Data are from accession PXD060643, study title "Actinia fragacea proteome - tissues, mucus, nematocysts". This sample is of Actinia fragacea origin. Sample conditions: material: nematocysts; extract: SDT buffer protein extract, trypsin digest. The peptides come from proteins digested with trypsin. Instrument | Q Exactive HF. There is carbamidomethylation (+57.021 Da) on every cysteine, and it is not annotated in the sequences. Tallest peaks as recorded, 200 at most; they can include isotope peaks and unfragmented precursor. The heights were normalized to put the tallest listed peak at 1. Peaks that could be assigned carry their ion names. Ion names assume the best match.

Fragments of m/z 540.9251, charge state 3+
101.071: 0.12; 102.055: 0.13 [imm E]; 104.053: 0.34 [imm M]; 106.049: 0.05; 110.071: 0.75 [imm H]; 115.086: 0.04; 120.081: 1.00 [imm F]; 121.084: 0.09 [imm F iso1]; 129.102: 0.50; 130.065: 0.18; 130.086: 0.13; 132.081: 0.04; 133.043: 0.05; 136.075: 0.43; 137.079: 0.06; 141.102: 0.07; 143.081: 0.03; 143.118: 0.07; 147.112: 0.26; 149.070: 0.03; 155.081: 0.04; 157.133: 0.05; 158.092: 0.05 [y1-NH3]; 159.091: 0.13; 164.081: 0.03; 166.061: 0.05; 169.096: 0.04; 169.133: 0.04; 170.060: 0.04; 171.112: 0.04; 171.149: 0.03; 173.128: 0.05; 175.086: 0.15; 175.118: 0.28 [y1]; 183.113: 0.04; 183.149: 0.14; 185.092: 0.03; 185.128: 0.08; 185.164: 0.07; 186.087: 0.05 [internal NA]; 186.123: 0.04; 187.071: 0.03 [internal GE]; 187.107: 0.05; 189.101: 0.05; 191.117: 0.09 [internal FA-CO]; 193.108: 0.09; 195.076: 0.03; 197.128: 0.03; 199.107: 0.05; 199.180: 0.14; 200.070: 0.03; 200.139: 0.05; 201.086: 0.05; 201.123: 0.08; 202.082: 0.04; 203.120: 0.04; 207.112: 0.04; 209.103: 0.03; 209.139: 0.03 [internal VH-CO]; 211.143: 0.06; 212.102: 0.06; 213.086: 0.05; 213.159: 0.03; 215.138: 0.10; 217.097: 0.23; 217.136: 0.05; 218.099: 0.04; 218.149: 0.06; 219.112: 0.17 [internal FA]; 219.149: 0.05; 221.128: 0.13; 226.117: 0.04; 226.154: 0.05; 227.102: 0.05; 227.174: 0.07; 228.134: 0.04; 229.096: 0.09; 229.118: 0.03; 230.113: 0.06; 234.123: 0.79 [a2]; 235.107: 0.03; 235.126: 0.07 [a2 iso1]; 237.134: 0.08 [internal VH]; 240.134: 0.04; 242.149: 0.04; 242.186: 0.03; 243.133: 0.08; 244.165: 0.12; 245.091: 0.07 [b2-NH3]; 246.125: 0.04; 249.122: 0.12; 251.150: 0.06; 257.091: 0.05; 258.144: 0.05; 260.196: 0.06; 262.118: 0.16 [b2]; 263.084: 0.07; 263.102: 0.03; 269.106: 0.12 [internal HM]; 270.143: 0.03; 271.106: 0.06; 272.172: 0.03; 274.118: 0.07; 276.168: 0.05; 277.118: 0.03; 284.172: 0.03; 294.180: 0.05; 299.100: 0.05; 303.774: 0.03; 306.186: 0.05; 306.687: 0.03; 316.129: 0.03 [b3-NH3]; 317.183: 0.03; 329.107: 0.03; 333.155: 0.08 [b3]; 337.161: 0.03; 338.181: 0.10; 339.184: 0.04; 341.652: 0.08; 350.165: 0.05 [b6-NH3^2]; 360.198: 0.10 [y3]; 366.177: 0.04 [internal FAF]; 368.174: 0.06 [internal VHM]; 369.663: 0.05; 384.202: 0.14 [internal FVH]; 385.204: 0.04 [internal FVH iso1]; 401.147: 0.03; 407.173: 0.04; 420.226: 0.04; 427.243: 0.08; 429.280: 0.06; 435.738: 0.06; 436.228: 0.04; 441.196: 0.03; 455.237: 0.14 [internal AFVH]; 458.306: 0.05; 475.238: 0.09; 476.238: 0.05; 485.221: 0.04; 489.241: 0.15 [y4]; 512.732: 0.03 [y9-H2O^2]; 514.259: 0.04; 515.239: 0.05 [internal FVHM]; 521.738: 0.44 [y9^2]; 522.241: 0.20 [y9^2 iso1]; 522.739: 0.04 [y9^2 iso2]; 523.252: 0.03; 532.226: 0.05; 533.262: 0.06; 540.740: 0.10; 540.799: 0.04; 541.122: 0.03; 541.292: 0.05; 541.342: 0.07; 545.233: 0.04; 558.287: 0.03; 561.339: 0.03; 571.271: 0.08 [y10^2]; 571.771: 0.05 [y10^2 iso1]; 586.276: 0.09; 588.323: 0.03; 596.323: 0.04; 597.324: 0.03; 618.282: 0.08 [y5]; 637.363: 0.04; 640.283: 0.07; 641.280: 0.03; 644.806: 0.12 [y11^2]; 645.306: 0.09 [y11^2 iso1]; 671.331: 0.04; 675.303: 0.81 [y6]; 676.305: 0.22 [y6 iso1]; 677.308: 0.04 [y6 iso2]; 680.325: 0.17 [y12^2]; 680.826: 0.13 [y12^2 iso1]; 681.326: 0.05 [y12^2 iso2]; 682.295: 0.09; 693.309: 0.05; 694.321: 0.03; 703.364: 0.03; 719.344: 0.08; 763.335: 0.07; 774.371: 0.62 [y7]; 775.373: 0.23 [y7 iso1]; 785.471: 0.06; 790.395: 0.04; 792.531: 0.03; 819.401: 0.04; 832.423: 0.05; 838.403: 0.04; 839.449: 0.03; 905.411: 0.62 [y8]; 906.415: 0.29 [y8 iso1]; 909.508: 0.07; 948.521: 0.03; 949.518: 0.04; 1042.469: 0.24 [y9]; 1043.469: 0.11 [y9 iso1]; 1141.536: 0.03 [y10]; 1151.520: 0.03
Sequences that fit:
1. NFAFVHMVGEENAR [very strong, 99%]
Formula: C71H105N21O21S; Theoretical neutral mass: 1619.7515 Da; Share of listed intensity explained: 52%; Bonds covered: 11 of 13; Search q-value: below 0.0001; Precursor neutral mass: 1619.753 Da